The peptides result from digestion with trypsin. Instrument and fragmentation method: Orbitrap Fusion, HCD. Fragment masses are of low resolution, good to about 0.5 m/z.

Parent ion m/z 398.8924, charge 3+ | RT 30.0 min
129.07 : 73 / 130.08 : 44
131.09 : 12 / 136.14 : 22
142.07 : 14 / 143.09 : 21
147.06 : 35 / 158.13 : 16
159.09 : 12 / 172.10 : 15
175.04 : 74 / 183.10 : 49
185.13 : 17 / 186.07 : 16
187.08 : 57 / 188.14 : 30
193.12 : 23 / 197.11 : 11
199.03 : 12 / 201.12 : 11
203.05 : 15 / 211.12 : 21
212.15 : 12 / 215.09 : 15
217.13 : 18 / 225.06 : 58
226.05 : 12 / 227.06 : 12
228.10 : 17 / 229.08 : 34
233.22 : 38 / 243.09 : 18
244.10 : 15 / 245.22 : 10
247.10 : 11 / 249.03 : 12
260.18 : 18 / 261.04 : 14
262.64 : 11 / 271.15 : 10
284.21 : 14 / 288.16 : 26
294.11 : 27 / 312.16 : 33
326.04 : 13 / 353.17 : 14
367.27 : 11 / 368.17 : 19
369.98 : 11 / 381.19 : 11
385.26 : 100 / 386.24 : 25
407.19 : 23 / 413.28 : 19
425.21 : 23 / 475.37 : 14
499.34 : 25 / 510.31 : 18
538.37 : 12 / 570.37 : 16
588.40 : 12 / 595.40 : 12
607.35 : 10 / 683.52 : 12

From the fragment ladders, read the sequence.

For precursor m/z 398.8924 and charge 3+: neutral mass 1193.655 Da.

In the y series, reading runs from the C-terminus and begins at water plus a proton (19.018):
y1 175.04: +156.02 = R
y2 288.16: +113.12 = L/I
y3 385.26: +97.10 = P
y4 499.34: +114.08 = N
y5 570.37: +71.03 = A
From the last y ion up to MH+: 624.29 = a gap of unknown composition

The b ladder begins at 1.007 (a proton) and is read from the N-terminus:
b2 225.06: +224.05 = tentatively H + S, order unknown
b3 312.16: +87.10 = S
b4 425.21: +113.05 = L/I
b5 538.37: +113.16 = L/I

Joining the ladders at b 538.37 and y 570.37: 86.93 = S

These steps get as far as {224.05}SLLSANPLR, leaving the gaps open. Mass does not tell L from I, so L stands for either.

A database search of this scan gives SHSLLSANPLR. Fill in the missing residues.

224.05: SH, 224.091 by calculation
Whole peptide: calculated 1193.652 Da, measured 1193.655.

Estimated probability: 99%
Peak identities:
385.26  y3
175.04  y1
225.06  b2
312.16  b3
294.11  b3-H2O
288.16  y2
386.24  y3 13C
499.34  y4
425.21  b4
407.19  b4-H2O
158.13  y1-NH3
570.37  y5
538.37  b5
197.11  a2
367.27  y3-H2O
271.15  y2-NH3
607.35  b6-H2O